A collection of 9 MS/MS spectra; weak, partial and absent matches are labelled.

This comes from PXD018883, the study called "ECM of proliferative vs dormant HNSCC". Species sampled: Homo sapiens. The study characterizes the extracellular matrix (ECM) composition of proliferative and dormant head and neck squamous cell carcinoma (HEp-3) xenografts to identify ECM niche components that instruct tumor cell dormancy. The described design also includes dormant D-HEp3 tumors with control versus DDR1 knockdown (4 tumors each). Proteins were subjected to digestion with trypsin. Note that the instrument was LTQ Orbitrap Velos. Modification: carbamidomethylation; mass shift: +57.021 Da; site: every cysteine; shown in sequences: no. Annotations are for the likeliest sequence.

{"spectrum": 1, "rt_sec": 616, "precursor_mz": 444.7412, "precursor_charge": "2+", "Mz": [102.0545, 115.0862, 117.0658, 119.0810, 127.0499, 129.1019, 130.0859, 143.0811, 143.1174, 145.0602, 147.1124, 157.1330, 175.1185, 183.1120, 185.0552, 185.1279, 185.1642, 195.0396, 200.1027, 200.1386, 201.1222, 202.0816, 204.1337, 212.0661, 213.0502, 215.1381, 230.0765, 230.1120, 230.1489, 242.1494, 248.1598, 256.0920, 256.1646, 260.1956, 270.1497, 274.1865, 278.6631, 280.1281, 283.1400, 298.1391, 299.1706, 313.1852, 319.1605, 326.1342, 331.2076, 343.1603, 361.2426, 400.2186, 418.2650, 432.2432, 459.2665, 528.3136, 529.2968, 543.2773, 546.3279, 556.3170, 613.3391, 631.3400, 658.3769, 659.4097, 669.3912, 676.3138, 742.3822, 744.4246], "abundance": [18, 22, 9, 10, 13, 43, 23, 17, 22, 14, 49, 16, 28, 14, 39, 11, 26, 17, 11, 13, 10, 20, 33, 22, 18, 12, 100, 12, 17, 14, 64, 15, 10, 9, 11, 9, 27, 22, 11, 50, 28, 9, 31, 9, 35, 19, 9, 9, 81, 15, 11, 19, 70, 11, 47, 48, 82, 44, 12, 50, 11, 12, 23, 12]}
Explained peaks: y1 +K at 147.11 | y2 +T at 248.16 | y3 +I at 361.24 | y4 +G at 418.27 | y5 +Q at 546.33 | y6 +I at 659.41 | b2 +DN at 230.08 | b3 +I at 343.16 | y1-H2O at 129.10 | y1-NH3 at 130.09 | y2-H2O at 230.15 | y4-NH3 2+ at 201.12 | y5-H2O at 528.31 | y5-NH3 at 529.30 | b2-H2O at 212.07 | b2-NH3 at 213.05 | b3-NH3 at 326.13 | a2 at 202.08 | IT internal at 215.14 | IQ internal at 242.15 | IQG internal at 299.17 | QGIT internal at 400.22
Assignment: DNIQGITK
Confidence: 0.90
Mods: none
Theoretical neutral mass: 887.4712 Da
Mass error: -3.8 ppm
Explained intensity: 46%

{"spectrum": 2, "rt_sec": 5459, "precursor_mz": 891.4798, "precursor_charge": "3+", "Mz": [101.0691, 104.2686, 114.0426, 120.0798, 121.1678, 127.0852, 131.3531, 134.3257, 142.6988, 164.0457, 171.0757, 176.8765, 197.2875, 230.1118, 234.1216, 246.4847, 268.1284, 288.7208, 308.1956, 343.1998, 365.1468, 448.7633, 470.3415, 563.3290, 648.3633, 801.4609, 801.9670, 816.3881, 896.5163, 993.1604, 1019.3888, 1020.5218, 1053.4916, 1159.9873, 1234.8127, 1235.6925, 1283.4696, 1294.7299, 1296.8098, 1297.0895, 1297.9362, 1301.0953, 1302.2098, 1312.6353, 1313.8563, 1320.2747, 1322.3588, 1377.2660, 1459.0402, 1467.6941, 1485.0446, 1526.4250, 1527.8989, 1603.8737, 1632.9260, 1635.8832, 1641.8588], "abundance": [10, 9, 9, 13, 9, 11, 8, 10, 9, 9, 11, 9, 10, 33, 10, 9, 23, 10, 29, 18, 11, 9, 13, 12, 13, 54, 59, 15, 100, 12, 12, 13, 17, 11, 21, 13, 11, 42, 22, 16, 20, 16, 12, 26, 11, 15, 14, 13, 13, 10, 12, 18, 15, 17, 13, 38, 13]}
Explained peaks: y4 at 470.34 | y8 at 896.52 | y8 2+ at 448.76 | y12 at 1294.73 | y15 2+ +PPL at 801.46 | b2 +TQ at 230.11 | b3 +L at 343.20 | b7 at 816.39 | b10-H2O at 1053.49 | PPL internal at 308.20 | imm Q at 101.07 | y15 2+ M+1 at 801.97
Assignment: TQLWASEPGTPPLPTSLPSQNPILK
Confidence: 0.90
Mods: none
Theoretical neutral mass: 2671.4221 Da
Mass error: -1.7 ppm
Explained intensity: 39%
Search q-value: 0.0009

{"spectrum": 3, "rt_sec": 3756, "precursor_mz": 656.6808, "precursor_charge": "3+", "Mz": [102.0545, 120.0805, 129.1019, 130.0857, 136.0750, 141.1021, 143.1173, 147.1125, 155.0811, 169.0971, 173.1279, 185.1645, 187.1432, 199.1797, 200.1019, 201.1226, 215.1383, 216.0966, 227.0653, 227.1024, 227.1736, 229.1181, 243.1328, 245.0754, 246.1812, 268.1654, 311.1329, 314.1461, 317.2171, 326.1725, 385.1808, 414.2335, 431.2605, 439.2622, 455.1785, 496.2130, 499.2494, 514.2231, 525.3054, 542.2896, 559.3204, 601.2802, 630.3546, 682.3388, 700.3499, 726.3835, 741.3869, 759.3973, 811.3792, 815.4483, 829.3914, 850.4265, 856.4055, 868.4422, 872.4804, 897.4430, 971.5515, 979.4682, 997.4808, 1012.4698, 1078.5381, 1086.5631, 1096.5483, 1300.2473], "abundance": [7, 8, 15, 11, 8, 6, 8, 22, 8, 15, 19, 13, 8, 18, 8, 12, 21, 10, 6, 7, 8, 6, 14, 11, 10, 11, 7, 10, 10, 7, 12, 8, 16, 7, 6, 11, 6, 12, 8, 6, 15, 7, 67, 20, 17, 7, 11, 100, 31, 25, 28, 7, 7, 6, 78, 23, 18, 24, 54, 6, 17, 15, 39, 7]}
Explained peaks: y1 +K at 147.11 | y2 +V at 246.18 | y3 +A at 317.22 | y4 +N at 431.26 | y5 +Q at 559.32 | y6 +A at 630.35 | y7 +E at 759.40 | y8 +I at 872.48 | y9 +V at 971.55 | b2 +ED at 245.08 | b5 +LDK at 601.28 | b6 +V at 700.35 | b7 +E at 829.39 | b9 +PA at 997.48 | b9 2+ at 499.25 | b10 +V at 1096.55 | y1-H2O at 129.10 | y1-NH3 at 130.09 | y4-NH3 at 414.23 | y5-NH3 at 542.29 | y7-H2O at 741.39 | b2-H2O at 227.07 | b4-H2O at 455.18 | b6-H2O at 682.34 | b7-H2O at 811.38 | b9-H2O at 979.47 | b10-H2O at 1078.54 | a1 at 102.05 | PA-CO internal at 141.10 | PA internal at 169.10 | AQ internal at 200.10 | DL-CO internal at 201.12 | IE-CO internal at 215.14 | EP internal at 227.10 | DL internal at 229.12 | IE internal at 243.13 | PAV internal at 268.17 | AQN internal at 314.15 | VEP internal at 326.17 | AQNA internal at 385.18
Assignment: EDLDKVEPAVIEAQNAVK
Confidence: 0.99
Mods: none
Theoretical neutral mass: 1967.0211 Da
Mass error: -0.3 ppm
Explained intensity: 76%
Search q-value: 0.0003

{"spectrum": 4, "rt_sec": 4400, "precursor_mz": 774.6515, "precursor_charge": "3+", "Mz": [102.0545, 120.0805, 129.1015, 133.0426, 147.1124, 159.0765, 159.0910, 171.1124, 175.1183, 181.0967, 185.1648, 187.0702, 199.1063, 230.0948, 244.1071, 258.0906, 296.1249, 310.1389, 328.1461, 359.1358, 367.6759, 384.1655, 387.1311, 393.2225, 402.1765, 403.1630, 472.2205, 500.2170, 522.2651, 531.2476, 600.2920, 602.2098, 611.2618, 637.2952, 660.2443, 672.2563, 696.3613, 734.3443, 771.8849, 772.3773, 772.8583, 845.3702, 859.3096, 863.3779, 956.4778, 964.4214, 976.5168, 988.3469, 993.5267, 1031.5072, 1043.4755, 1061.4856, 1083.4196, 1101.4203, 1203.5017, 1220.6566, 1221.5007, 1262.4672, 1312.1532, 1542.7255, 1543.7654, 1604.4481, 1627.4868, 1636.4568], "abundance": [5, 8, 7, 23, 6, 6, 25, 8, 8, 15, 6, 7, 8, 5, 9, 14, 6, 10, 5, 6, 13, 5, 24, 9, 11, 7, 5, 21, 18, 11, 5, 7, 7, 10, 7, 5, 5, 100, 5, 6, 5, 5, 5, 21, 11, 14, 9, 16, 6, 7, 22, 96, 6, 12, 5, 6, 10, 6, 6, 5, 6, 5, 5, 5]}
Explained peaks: y1 +R at 175.12 | y3 +AF at 393.22 | y4 +E at 522.27 | y5 +D at 637.30 | y6 +P at 734.34 | y6 2+ at 367.68 | y7 +E at 863.38 | y8 +T at 964.42 | y9 +P at 1061.49 | y9 2+ at 531.25 | y10 +C at 1221.50 | y10 2+ at 611.26 | b2 +GE at 187.07 | b6 at 602.21 | b8 +PC at 859.31 | b9 +E at 988.35 | b10 +L at 1101.42 | y7-H2O at 845.37 | y9-H2O at 1043.48 | y10-H2O at 1203.50 | b10-H2O at 1083.42 | a2 at 159.08 | PT-CO internal at 171.11 | PT-H2O internal at 181.10 | PT internal at 199.11 | PC-CO internal at 230.09 | GW internal at 244.11 | PC internal at 258.09 | WGD internal at 359.14 | PCE internal at 387.13 | CEL internal at 403.16 | LCPT internal at 472.22 | PCEL internal at 500.22 | PCELC internal at 660.24 | imm E at 102.05 | imm F at 120.08 | imm C(cam) at 133.04 | imm W at 159.09
Assignment: GEGWGDPCELCPTEPDEAFR
Confidence: 0.99
Mods: only the fixed ones
Theoretical neutral mass: 2320.9365 Da
Mass error: -1.6 ppm
Explained intensity: 79%
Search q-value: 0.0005

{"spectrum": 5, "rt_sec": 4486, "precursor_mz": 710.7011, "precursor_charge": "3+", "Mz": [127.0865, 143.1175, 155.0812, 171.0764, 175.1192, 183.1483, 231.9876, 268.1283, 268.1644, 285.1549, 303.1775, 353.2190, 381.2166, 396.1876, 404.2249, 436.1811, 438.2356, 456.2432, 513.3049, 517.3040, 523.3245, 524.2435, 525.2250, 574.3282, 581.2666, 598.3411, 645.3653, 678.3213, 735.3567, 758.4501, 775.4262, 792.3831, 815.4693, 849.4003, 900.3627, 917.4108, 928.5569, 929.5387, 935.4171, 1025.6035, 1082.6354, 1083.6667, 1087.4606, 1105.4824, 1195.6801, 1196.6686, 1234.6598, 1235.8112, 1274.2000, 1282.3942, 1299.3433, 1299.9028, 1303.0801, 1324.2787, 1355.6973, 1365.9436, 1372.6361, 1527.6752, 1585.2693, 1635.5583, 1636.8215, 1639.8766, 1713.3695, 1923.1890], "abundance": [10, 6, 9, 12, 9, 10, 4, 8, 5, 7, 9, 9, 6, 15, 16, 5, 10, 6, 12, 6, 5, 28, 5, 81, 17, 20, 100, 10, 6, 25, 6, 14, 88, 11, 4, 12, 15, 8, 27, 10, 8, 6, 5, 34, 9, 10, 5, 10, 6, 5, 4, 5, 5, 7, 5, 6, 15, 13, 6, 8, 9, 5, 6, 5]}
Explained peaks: none made
Assignment: none found

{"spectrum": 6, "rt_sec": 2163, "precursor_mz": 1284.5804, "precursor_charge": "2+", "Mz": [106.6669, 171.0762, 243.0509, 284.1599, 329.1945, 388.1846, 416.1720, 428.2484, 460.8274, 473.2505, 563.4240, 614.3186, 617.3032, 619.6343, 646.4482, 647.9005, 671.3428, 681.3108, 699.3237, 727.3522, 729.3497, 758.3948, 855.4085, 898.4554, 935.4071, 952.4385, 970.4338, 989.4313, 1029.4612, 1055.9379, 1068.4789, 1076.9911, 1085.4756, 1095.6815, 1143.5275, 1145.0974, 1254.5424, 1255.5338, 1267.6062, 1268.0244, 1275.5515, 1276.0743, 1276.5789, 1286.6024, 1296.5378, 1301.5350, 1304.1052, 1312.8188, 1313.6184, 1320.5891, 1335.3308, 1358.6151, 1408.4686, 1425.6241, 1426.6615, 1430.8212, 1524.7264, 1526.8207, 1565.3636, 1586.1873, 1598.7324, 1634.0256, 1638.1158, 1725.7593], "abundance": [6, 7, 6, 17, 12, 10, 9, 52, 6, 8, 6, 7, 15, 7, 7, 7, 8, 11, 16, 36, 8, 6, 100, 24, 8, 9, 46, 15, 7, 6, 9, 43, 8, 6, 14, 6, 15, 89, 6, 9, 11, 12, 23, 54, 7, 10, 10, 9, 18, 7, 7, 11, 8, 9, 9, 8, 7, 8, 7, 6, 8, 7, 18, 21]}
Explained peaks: none made
Assignment: no confident match

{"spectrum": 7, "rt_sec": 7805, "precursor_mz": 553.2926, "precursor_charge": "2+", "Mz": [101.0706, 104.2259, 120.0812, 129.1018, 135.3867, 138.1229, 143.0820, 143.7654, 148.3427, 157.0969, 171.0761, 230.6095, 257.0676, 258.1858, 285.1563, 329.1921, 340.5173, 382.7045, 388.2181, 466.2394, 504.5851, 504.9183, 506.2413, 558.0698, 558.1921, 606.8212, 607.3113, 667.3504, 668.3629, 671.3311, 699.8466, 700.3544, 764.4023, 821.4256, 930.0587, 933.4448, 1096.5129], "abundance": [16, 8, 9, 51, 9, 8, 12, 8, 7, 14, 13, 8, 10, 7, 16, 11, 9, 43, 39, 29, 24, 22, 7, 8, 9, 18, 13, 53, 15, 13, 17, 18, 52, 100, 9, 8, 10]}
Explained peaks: none made
Assignment: no peptide assigned

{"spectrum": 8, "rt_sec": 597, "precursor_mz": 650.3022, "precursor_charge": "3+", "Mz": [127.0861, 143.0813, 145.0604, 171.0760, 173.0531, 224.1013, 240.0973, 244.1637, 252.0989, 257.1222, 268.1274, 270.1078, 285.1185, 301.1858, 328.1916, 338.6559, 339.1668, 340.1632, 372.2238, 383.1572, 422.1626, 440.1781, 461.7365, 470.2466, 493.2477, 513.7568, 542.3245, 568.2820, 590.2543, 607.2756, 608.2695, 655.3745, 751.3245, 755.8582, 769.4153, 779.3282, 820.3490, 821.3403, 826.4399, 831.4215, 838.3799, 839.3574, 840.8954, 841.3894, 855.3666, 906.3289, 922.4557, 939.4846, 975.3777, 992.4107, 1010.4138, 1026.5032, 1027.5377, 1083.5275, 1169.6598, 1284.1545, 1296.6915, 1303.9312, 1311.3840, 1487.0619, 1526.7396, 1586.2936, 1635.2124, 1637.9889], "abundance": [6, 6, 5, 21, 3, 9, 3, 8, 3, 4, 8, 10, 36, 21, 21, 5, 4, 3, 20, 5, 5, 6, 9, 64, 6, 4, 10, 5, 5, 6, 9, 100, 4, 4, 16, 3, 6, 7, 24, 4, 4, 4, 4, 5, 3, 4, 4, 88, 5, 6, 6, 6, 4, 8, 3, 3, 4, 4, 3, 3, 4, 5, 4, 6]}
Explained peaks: none made
Assignment: no confident match

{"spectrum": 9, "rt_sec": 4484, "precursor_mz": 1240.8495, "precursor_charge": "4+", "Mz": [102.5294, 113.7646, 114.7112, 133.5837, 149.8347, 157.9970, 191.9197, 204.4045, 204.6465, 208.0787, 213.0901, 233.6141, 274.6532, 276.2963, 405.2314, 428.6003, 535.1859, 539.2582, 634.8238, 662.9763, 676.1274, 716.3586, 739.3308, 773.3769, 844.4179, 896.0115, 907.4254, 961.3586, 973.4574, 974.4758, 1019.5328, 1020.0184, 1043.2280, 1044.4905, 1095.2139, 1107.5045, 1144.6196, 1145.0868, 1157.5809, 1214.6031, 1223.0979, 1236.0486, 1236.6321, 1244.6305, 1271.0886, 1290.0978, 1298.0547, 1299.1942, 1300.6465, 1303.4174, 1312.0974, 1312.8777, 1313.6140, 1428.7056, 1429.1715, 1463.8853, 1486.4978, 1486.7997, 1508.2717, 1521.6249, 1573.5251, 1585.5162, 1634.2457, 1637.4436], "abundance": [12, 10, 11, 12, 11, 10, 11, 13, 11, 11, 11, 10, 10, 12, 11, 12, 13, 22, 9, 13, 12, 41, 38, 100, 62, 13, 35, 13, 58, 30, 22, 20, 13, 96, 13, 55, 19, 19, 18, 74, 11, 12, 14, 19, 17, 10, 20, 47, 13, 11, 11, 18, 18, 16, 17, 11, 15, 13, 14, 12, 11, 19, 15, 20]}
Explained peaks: none made
Assignment: no confident match